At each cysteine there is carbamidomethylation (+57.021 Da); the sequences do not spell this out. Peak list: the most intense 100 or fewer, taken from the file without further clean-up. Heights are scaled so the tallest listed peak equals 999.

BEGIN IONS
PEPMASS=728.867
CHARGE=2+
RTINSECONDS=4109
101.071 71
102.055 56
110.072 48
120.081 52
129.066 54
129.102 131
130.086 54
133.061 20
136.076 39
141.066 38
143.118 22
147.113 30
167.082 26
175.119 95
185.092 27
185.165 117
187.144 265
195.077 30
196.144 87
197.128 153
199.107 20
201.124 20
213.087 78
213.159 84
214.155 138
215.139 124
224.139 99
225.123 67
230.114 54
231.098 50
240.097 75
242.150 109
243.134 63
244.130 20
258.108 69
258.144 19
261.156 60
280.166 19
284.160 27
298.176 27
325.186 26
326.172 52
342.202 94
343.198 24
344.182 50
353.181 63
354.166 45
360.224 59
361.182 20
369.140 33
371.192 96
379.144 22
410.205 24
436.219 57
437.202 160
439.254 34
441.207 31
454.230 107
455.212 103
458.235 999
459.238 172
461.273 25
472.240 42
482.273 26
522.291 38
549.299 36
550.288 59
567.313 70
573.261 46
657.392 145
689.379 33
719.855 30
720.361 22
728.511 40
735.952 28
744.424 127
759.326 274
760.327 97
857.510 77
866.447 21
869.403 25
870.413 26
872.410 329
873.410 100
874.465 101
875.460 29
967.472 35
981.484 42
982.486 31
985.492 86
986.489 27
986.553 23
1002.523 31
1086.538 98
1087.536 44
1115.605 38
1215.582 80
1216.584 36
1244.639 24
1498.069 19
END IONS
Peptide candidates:
#1 QLETIIGEDPGER (confidence 0.99)
Modifications: none; Chemical formula: C61H101N17O24; Bond coverage: 9 of 12; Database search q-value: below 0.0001; Source protein: D-glutamate cyclase (dglucy, A0A8C4GHY8); Residues: 371-383; Observed mass: 1455.719 Da; Order not shown by the fragments: Q1-L2, G7-E8, G11-E12
Peak annotations: 101.071 a1; 102.055 imm E; 175.119 y1; 185.092 internal DP-CO; 187.144 internal TI-CO; 197.128 internal TI-H2O; 213.087 internal DP; 214.155 a2; 215.139 internal TI; 224.139 b2-H2O; 225.123 b2-NH3; 231.098 internal ET; 242.150 b2; 243.134 internal LE; 326.172 internal LET-H2O; 343.198 a3; 344.182 internal LET; 353.181 b3-H2O; 354.166 b3-NH3; 361.182 y3; 371.192 b3; 441.207 y4-NH3; 454.230 b4-H2O; 455.212 b4-NH3; 458.235 y4; 459.238 y4 M+1; 472.240 b4; 567.313 b5-H2O; 573.261 y5; 719.855 parent-H2O^2; 720.361 parent-H2O^2 M+1; 759.326 y7; 760.327 y7 M+1; 872.410 y8; 873.410 y8 M+1; 981.484 b9-H2O; 982.486 b9-H2O M+1; 985.492 y9; 986.489 y9 M+1; 1086.538 y10; 1087.536 y10 M+1; 1215.582 y11; 1216.584 y11 M+1

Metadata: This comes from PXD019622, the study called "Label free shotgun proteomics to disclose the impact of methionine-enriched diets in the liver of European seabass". organism=Dicentrarchus labrax. The sample: material: liver; time: 85 days of feeding. Proteolytic enzyme: trypsin. Spectrometer: Q Exactive.